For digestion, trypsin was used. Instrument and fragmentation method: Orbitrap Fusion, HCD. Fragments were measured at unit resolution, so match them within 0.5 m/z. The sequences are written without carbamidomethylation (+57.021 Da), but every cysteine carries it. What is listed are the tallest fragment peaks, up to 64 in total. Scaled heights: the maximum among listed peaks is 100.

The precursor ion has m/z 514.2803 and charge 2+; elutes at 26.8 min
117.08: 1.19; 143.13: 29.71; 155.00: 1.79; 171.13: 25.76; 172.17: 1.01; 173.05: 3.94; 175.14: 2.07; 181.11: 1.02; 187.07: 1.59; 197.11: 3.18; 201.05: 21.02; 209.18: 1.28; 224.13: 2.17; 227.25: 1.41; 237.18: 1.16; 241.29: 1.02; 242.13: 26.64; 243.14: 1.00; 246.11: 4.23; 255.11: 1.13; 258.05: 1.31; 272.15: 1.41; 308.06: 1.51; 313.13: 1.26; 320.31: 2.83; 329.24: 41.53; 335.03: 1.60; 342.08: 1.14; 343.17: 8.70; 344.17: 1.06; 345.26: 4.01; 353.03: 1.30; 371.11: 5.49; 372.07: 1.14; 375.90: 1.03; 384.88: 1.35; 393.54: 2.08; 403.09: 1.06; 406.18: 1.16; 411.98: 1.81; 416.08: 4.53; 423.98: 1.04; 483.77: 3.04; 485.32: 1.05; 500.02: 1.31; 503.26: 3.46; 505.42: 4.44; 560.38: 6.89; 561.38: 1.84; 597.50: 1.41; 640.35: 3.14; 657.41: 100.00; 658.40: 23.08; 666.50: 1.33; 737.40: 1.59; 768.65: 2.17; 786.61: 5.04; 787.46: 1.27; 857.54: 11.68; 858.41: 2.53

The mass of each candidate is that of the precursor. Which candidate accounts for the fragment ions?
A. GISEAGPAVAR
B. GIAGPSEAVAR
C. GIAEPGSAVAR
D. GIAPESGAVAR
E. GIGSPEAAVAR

Result: C, GIAEPGSAVAR. b and y ions matched to peaks: 8 for A, 10 for B, 15 for C, 12 for D and 8 for E.

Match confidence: confident
Ions assigned: 143.13 a2, 171.13 b2, 175.14 y1, 224.13 b3-H2O, 242.13 b3, 246.11 y2, 320.31 y7-H2O^2+, 329.24 y7^2+, 343.17 a4, 345.26 y3, 371.11 b4, 372.07 b4 iso1, 416.08 y4, 503.26 y5, 505.42 prec-H2O^2+, 560.38 y6, 561.38 y6 iso1, 640.35 y7-NH3, 657.41 y7, 658.40 y7 iso1, 786.61 y8, 787.46 y8 iso1, 857.54 y9, 858.41 y9 iso1